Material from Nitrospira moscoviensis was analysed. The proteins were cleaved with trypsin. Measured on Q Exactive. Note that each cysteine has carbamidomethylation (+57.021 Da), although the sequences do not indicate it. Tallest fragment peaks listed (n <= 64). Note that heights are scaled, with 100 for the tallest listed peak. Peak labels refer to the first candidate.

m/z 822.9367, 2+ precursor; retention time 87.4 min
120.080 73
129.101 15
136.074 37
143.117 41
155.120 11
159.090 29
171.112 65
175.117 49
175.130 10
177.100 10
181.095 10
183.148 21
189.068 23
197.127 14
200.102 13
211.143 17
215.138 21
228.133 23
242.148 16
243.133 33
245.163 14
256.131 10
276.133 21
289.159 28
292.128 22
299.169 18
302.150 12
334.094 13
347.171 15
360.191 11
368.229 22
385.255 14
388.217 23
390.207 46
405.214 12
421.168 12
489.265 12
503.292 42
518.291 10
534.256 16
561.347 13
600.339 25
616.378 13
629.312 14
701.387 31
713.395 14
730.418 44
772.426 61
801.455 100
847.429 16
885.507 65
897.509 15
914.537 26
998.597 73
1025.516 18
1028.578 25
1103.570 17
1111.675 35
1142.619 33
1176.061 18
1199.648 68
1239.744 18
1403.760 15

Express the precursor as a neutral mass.
In daltons, 1643.859, from (m/z − 1.00728) × 2.

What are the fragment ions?
immonium F	120.080
a2	143.117
b2	171.112
y1	175.117
internal LT-18	197.127
internal LT	215.138
internal NL	228.133
b3	242.148
internal AGF	276.133
y3	289.159
b4	299.169
y4	390.207
y5	503.292
y6	616.378
y7-17	713.395
y7	730.418
y8	801.455
y9-17	897.509
y9	914.537
y10	1028.578
y11	1142.619
y12	1199.648

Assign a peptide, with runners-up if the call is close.
AVAGFGNNLANILTGGR
Est. probability: 0.90

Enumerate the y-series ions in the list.
y1, y3, y4, y5, y6, y7, y8, y9, y10, y11 and y12.

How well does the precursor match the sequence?
Using the theoretical m/z of 822.9445, one obtains an error of -9.4 ppm.

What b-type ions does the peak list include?
b2, b3 and b4.